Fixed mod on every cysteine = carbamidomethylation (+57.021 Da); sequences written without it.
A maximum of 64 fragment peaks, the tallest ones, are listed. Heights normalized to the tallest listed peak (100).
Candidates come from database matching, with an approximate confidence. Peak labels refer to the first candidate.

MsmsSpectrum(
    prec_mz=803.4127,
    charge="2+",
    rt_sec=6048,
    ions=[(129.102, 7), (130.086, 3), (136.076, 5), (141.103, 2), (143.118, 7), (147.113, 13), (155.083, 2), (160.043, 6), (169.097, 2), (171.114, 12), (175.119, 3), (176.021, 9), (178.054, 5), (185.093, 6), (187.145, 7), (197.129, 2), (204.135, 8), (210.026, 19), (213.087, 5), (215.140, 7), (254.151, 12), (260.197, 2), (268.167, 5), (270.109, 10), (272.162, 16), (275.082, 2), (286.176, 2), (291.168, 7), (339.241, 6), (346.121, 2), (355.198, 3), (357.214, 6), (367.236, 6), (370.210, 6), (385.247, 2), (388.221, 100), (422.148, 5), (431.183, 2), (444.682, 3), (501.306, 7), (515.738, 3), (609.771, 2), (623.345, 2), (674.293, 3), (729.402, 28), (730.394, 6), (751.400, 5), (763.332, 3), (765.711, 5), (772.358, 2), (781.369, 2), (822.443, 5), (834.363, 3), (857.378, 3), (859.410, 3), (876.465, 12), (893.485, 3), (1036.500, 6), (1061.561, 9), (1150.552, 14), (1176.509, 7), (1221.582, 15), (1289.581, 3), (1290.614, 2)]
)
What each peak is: 129.10: y(1)-H2O | 130.09: y(1)-NH3 | 143.12: a(2) | 147.11: y(1) | 171.11: b(2) | 185.09: internal-PS | 187.15: internal-TL-CO | 197.13: internal-TL-H2O | 204.14: y(2) | 215.14: internal-TL | 254.15: b(3)-H2O | 268.17: internal-ATL-H2O | 272.16: b(3) | 275.08: internal-NC | 286.18: internal-ATL | 291.17: y(3) | 346.12: internal-ANC | 355.20: internal-IPSG | 357.21: internal-ATLA | 367.24: b(4)-H2O | 370.21: y(4)-H2O | 385.25: b(4) | 388.22: y(4) | 422.15: internal-NCF | 501.31: y(5) | 729.40: y(7) | 859.41: b(8)-H2O | 876.47: y(8) | 1036.50: y(9) | 1150.55: y(10) | 1221.58: y(11)
Peptide call: VATLANCFPMIPSGK
Assignment confidence: 99%
Could also be: n/a
PTMs: only the fixed ones; Precursor error: +3.3 ppm; Bonds covered: 12 of 14; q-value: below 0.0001; Observed mass: 1604.811 Da; Order not shown by the fragments: V1-A2, P9-M10

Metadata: The peptides result from digestion with trypsin. Measured on Q Exactive.